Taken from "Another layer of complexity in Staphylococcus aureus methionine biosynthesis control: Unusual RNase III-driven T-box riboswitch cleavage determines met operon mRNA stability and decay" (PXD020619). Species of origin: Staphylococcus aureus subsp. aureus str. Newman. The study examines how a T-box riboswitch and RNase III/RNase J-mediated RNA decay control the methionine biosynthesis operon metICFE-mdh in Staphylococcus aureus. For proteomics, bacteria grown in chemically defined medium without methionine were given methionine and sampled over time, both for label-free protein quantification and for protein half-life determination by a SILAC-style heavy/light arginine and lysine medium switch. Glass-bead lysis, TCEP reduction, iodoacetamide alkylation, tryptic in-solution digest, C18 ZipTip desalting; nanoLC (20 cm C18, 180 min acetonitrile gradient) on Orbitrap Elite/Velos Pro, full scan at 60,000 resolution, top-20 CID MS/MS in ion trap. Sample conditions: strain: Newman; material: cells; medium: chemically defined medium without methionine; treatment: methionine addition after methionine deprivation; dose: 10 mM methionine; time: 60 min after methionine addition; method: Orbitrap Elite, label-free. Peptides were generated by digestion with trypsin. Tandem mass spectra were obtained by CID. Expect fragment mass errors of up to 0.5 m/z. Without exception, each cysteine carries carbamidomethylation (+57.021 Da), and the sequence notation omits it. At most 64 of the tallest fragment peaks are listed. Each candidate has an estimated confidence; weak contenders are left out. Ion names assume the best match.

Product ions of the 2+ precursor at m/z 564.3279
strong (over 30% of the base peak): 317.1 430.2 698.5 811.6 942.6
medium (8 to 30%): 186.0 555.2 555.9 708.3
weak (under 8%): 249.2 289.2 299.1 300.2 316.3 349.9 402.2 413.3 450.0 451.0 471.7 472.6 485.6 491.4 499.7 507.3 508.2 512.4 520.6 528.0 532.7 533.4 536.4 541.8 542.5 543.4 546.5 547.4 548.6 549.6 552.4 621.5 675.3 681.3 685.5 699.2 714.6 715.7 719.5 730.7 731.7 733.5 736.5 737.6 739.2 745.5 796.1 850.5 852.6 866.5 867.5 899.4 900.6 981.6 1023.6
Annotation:
y6+	698.5
y7+	811.6
y8+	942.6
b2+	186.0
b3+	317.1
b4+	430.2
b8+	852.6
b9+	981.6
b3-H2O+	299.1
b4-NH3+	413.3
a3+	289.2
a4+	402.2
precursor-H2O++	555.2
Candidate: NAMLPIVLEK
Confidence in the match: confident, 99%
Chemical formula: C51H90N12O14S | Cleavages seen: 5 of 9 | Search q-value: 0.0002 | Protein: 3-isopropylmalate dehydratase small subunit (leuD, A6QIQ6) | Residues: 117-126 | Observed mass: 1126.641 Da